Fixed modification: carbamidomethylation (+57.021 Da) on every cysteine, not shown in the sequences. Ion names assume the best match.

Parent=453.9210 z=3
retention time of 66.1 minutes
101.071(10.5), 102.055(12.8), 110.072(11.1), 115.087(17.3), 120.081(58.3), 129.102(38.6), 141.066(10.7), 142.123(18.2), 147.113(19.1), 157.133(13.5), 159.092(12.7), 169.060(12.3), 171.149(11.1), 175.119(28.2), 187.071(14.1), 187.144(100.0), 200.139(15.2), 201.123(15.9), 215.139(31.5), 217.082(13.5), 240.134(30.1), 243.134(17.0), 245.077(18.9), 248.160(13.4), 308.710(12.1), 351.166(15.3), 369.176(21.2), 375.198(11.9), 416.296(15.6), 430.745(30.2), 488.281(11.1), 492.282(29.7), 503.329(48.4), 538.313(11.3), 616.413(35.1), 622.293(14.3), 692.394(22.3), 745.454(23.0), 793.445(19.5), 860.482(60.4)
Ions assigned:
- 102.055: a1
- 169.060: b2-H2O
- 175.119: y1
- 187.071: b2
- 200.139: y3-NH3(2+)
- 308.710: y5(2+)
- 369.176: b4-H2O
- 416.296: y3
- 430.745: y7(2+)
- 503.329: y4
- 616.413: y5
- 745.454: y6
- 860.482: y7
Peptide candidates:
1) EGVTIDELSLKR: confident
Modifications: none
Elemental formula: C58H102N16O21
Theoretical neutral mass: 1358.7405 Da
Precursor mass error: +0.5 ppm
Cleavages seen: 7 of 11
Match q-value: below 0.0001
Source protein: Leucine rich pentatricopeptide repeat containing (lrpprc, A0A8C4NXJ6)
Residues: 1350-1361
Species: Dicentrarchus labrax
Precursor neutral mass: 1358.741 Da
Order taken from the database: E1-G2, V3-I5, L10-K11

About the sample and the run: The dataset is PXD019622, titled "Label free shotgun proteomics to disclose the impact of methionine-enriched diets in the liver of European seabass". Organism(s): Dicentrarchus labrax. The sample: material: liver; time: 85 days of feeding. For digestion, trypsin was used. The peptides were measured on Q Exactive.